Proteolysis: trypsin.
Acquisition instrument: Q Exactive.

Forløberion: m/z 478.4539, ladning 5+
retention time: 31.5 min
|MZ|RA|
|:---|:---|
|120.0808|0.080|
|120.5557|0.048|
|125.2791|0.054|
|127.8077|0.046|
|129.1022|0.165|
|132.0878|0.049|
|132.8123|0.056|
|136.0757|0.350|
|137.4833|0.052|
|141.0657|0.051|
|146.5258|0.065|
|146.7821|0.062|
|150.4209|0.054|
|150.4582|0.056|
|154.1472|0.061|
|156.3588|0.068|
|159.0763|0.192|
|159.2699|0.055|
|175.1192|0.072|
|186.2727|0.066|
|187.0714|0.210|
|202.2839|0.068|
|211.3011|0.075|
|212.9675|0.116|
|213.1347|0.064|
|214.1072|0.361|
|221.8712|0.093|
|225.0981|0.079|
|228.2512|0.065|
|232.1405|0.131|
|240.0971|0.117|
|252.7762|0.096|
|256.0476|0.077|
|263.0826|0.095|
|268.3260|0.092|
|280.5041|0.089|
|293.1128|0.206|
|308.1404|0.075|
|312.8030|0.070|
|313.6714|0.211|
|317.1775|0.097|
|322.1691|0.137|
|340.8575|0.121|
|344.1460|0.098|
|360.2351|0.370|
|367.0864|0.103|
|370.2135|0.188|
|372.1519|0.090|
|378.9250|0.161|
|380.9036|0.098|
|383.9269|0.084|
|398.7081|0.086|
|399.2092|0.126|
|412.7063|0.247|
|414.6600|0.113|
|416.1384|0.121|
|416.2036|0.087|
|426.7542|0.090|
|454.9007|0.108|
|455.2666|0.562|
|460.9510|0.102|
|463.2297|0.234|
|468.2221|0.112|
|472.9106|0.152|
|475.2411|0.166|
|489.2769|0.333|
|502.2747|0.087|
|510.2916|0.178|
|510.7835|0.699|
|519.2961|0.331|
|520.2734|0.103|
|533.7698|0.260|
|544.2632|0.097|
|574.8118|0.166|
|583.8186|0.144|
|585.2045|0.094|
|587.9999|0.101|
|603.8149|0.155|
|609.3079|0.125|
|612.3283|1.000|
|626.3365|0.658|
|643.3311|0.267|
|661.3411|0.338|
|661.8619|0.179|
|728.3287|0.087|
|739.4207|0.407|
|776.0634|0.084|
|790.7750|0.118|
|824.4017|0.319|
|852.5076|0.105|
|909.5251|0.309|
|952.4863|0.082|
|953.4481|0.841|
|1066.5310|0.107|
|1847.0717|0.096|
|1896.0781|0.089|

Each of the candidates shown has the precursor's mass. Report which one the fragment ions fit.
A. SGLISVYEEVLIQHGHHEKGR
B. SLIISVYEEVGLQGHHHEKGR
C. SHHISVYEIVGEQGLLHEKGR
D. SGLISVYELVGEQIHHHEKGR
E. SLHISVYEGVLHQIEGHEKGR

SHHISVYEIVGEQGLLHEKGR, candidate C. Series b and y, matched ions: 6 for A, 6 for B, 24 for C, 6 for D and 6 for E.

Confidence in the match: near certain
Annotated peaks:
136.0757: imm. Y
159.0763: internal GE-CO
175.1192: y1
187.0714: internal GE
225.0981: b2
232.1405: y2
293.1128: internal YE
313.6714: y5 2+
322.1691: b6-H2O 2+
344.1460: b3-H2O
360.2351: y3
370.2135: y6 2+
372.1519: internal GEQG
412.7063: b7 2+
426.7542: y7 2+
455.2666: y8 2+
468.2221: b8-H2O 2+
475.2411: b4
489.2769: y4
510.2916: y9-H2O 2+
510.7835: y9-NH3 2+
519.2961: y9 2+
533.7698: b9 2+
544.2632: b5-H2O
574.8118: y10-H2O 2+
583.8186: y10 2+
603.8149: y11-NH3 2+
609.3079: y5-NH3
612.3283: y11 2+
626.3365: y5
643.3311: b6-H2O
661.3411: b6
661.8619: y12 2+
739.4207: y6
824.4017: b7
852.5076: y7
909.5251: y8
953.4481: b8
1066.5310: b9